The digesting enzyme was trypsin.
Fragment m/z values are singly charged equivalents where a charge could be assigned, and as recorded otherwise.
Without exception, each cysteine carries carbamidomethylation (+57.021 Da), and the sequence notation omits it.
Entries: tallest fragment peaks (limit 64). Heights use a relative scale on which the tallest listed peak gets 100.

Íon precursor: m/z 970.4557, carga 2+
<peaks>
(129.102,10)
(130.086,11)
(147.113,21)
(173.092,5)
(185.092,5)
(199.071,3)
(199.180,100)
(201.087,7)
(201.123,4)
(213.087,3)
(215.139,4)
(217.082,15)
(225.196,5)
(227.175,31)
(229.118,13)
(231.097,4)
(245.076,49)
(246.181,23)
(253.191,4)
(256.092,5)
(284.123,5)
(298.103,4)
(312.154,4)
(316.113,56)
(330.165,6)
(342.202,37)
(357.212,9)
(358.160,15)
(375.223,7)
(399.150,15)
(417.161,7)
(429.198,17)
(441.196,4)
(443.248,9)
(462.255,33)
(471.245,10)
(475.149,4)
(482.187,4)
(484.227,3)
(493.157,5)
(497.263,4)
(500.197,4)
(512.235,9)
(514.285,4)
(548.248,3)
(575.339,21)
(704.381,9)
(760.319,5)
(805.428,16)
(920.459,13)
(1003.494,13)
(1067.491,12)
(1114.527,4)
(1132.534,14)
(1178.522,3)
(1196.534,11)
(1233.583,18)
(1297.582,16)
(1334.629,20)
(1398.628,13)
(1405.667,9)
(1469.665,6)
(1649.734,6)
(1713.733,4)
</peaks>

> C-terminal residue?
Lysine, written K.

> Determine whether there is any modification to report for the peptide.
Yes. Reportable: oxidation on M9.

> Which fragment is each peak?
{"147.113": "y_1+", "246.181": "y_2+", "375.223": "y_3+", "462.255": "y_4+", "575.339": "y_5+", "704.381": "y_6+", "805.428": "y_7+", "920.459": "y_8+", "1067.491": "y_9+", "1196.534": "y_10+", "1297.582": "y_11+", "1398.628": "y_12+", "1469.665": "y_13+", "1713.733": "y_15+", "227.175": "b_2+", "342.202": "b_3+", "471.245": "b_4+", "129.102": "y_1-H2O+", "130.086": "y_1-NH3+", "357.212": "y_3-H2O+", "1003.494": "y_9-CH4SO+", "1132.534": "y_10-CH4SO+", "1178.522": "y_10-H2O+", "1233.583": "y_11-CH4SO+", "1334.629": "y_12-CH4SO+", "1405.667": "y_13-CH4SO+", "1649.734": "y_15-CH4SO+", "199.180": "a_2+", "443.248": "a_4+", "173.092": "internal AT", "199.071": "internal DT-H2O", "201.087": "internal EA", "201.123": "internal LS", "213.087": "internal TE-H2O", "217.082": "internal DT", "229.118": "internal ID", "231.097": "internal TE", "245.076": "internal DE", "298.103": "internal DEA-H2O", "312.154": "internal ELS-H2O", "316.113": "internal DEA", "330.165": "internal ELS", "358.160": "internal IDE", "417.161": "internal DEAT", "429.198": "internal IDEA", "493.157": "internal TEM[Oxidation]D"}

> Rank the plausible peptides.
1. LIDEATTEM[Oxidation]DTELSEVK [99%]

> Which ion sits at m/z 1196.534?
At m/z 1196.534: y_10+, corresponding to the last 10 residues (EMDTELSEVK), charge 1+.

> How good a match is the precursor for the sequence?
With a calculated m/z of 970.4563, the error comes to -0.6 ppm.